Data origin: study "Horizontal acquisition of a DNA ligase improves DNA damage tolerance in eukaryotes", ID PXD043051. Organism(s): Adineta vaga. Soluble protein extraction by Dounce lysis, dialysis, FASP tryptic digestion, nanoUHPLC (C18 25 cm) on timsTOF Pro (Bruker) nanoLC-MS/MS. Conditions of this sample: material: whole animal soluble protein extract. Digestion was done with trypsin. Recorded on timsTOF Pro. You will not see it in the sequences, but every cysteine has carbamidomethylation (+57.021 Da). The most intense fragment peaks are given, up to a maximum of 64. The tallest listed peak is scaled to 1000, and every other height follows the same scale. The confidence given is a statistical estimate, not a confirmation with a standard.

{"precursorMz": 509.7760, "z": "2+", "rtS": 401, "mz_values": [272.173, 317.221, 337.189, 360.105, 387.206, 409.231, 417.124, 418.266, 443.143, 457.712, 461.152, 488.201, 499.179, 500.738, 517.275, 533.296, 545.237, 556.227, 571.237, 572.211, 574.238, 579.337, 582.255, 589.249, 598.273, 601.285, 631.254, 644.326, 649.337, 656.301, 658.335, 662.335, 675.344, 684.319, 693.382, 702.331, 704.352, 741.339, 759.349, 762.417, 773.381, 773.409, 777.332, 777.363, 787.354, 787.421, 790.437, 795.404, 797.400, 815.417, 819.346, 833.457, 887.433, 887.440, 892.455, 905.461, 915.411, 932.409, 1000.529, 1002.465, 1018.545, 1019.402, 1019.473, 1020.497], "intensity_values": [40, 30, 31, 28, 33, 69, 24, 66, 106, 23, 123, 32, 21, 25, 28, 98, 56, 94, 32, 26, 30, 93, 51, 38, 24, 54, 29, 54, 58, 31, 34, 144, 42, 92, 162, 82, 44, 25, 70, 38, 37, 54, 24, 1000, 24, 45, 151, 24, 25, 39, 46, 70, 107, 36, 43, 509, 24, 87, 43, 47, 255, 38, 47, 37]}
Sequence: LKDEDTIGK (prob. 99%)
PTMs: none | Elemental formula: C43H75N11O17 | Monoisotopic mass: 1017.5342 Da | Cleavages seen: 7 of 8 | Measured neutral mass: 1017.537 Da
Peaks accounted for: 317.221 [y3], 360.105 [internal DED], 418.266 [y4], 461.152 [internal DEDT], 488.201 [internal KDED], 533.296 [y5], 601.285 [b5], 644.326 [y6-H2O], 662.335 [y6], 684.319 [b6-H2O], 702.331 [b6], 759.349 [y7-H2O], 777.363 [y7], 787.421 [a7], 797.400 [b7-H2O], 815.417 [b7], 887.440 [y8-H2O], 905.461 [y8], 1018.545 [precursor]
Likely also present: DDPNGIHPR (2+), giving 272.173 [y2], 409.231 [y3], 499.179 [b5], 579.337 [y5], 693.382 [y6], 790.437 [y7]